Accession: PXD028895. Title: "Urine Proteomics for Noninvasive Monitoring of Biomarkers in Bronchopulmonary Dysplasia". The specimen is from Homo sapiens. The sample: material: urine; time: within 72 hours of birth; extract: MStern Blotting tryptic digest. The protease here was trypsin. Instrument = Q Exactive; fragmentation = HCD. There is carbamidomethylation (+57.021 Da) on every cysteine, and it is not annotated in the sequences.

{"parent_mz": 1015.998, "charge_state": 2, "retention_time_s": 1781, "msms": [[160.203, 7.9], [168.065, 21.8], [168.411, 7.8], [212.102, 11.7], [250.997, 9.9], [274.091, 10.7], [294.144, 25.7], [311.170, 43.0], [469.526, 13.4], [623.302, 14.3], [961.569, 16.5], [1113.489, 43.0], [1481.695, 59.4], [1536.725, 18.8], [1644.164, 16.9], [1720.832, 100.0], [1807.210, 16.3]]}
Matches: {"NPVPAAPLSAPGPCAAQPCR": "weak"}
Observed mass: 2029.981 Da
Annotated peaks:
1720.832 y17
1481.695 y14
311.170 b3
1113.489 y10
294.144 b3-NH3
212.102 b2